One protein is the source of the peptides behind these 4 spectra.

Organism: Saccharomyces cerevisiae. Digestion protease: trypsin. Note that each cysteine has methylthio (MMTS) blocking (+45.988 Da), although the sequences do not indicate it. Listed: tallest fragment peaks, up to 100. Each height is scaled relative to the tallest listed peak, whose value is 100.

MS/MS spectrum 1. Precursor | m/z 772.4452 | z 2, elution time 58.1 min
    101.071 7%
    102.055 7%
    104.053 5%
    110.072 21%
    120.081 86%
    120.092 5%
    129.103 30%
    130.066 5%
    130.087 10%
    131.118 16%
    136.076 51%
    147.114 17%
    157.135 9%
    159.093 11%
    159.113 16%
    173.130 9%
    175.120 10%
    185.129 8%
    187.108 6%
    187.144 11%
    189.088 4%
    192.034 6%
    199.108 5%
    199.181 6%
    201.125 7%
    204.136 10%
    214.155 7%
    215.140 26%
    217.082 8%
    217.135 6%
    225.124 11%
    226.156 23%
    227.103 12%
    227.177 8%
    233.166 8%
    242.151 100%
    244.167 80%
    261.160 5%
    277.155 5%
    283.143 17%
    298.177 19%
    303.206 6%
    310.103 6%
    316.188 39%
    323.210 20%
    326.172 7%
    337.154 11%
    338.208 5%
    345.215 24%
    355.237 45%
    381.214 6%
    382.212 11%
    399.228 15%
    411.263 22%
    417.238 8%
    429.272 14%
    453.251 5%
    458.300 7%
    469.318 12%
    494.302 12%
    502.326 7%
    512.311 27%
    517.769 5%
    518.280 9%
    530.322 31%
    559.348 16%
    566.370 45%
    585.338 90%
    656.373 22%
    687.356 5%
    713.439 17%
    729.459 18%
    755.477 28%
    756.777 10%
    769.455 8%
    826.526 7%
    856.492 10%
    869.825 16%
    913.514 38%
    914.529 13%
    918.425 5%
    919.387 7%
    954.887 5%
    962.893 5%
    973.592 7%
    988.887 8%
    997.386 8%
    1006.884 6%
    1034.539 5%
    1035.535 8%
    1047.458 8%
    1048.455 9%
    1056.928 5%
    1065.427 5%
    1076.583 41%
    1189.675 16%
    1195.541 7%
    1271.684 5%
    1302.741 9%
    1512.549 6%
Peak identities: 147.114 (y1 +K); 204.136 (y2 +G); 303.206 (y3 +V); 585.338 (y7); 656.373 (y8 +A); 769.455 (y9 +L); 856.492 (y10 +S); 913.514 (y11 +G); 1076.583 (y12 +Y); 1189.675 (y13 +L); 1302.741 (y14 +I); 242.151 (b2 +LQ); 355.237 (b3 +I); 129.103 (y1-H2O); 130.087 (y1-NH3); 187.108 (y2-NH3); 225.124 (b2-NH3); 338.208 (b3-NH3); 214.155 (a2); 283.143 (internal-APGG); 382.212 (internal-PGGAV); 101.071 (imm. Q); 136.076 (imm. Y)
Best match: LQILYGSLAPGGAVGK (confidence 0.99)

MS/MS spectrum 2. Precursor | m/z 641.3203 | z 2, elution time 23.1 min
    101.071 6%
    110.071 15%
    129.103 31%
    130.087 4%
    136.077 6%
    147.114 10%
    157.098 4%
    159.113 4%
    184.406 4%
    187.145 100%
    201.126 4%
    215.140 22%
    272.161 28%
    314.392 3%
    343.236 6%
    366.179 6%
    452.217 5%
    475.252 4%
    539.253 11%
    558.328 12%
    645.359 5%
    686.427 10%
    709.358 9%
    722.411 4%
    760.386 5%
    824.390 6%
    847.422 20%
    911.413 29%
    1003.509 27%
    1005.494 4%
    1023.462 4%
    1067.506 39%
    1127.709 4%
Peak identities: 147.114 (y1 +K); 452.217 (y4 +M[Oxidation]GT); 539.253 (y5 +S); 709.358 (y7 +GI); 824.390 (y8 +D); 911.413 (y9 +S); 1067.506 (y11 +GV); 215.140 (b2 +TI); 272.161 (b3 +G); 129.103 (y1-H2O); 130.087 (y1-NH3); 475.252 (y5-CH4SO); 645.359 (y7-CH4SO); 760.386 (y8-CH4SO); 847.422 (y9-CH4SO); 1003.509 (y11-CH4SO); 187.145 (a2); 157.098 (internal-GV); 201.126 (internal-IS)
Best match: TIGVSDGISM[Oxidation]GTK (confidence 0.99)

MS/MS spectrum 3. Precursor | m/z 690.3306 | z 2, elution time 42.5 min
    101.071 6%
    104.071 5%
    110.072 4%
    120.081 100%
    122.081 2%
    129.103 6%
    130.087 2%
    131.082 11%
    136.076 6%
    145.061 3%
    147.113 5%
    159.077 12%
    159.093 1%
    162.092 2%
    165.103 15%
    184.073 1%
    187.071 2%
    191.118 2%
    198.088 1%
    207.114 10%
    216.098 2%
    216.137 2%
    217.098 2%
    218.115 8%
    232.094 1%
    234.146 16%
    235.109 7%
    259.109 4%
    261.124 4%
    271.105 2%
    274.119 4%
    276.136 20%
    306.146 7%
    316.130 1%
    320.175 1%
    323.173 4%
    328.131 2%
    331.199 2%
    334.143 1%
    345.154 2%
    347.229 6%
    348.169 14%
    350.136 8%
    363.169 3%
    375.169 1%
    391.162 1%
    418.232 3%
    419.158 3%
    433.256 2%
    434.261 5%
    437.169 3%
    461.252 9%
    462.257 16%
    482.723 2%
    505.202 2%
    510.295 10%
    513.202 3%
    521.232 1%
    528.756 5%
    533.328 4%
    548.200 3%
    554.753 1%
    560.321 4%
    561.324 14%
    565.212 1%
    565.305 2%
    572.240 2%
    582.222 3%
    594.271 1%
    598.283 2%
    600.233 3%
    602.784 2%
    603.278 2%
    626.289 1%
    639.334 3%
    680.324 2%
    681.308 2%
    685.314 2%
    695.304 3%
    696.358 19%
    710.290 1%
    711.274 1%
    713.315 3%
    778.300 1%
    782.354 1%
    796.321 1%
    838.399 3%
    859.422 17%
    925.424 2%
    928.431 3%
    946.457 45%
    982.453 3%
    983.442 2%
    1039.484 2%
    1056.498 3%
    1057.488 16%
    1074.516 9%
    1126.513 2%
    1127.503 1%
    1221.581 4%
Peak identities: 147.113 (y1 +K); 234.146 (y2 +S); 347.229 (y3 +I); 510.295 (y4 +Y); 639.334 (y5 +E); 696.358 (y6 +G); 859.422 (y7 +Y); 946.457 (y8 +S); 1074.516 (y9 +Q); 1221.581 (y10 +F); 159.077 (b2 +SA); 306.146 (b3 +F); 521.232 (b5 +QS); 129.103 (y1-H2O); 130.087 (y1-NH3); 216.137 (y2-H2O); 1056.498 (y9-H2O); 1057.488 (y9-NH3); 528.756 (y9-H2O²⁺); 602.784 (y10-NH3²⁺); 131.082 (a2); 187.071 (internal-GE); 198.088 (internal-QS-H2O); 216.098 (internal-QS); 276.136 (internal-FQ); 345.154 (internal-FQS-H2O); 350.136 (internal-YGE); 363.169 (internal-FQS); 437.169 (internal-SYGE); 513.202 (internal-YGEY); 101.071 (imm. Q); 120.081 (imm. F); 136.076 (imm. Y)
Best match: SAFQSYGEYISK (confidence 0.99)

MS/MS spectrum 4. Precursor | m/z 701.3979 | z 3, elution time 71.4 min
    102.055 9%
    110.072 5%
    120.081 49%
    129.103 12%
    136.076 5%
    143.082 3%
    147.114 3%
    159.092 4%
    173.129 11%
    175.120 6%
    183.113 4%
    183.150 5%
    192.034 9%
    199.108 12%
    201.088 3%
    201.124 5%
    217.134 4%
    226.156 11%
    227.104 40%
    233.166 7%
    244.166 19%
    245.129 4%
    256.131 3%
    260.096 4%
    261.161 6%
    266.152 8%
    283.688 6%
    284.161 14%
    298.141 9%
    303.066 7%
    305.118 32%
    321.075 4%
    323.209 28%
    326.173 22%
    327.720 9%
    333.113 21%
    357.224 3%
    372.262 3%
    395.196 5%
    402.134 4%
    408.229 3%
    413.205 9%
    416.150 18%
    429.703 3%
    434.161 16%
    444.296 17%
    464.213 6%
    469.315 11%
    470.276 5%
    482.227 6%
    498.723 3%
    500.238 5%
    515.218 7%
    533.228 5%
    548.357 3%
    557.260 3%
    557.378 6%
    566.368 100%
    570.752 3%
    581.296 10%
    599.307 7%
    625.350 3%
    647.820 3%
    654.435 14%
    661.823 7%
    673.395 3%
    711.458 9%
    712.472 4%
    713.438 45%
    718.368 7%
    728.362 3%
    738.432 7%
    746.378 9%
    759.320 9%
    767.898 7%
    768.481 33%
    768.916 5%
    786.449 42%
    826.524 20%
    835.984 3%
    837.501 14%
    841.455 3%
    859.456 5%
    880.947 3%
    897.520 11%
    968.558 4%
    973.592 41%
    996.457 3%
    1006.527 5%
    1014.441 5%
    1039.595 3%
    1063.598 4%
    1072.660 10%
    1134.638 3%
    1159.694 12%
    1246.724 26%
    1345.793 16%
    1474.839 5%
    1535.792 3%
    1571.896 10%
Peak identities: 175.120 (y1 +R); 444.296 (y4 +GLV); 557.378 (y5 +I); 654.435 (y6 +P); 327.720 (y6²⁺); 711.458 (y7 +G); 768.481 (y8 +G); 897.520 (y9 +E); 968.558 (y10 +A); 1039.595 (y11 +A); 625.350 (b6); 738.432 (b7 +I); 837.501 (b8 +V); 1063.598 (b10 +PE); 1134.638 (b11 +A); 470.276 (b5-H2O); 102.055 (imm. E); 110.072 (imm. H); 120.081 (imm. F)
Best match: GFLIGHIVPEAAEGGPIGLVR (confidence 0.99)

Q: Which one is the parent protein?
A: Dihydroxy-acid dehydratase, mitochondrial (ILV3, P39522).

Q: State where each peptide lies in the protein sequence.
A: TIGVSDGISMGTK (97-109), SAFQSYGEYISK (189-200), LQILYGSLAPGGAVGK (405-420), GFLIGHIVPEAAEGGPIGLVR (505-525).

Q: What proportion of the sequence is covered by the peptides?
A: Of 585 residues, they cover 62 (11%).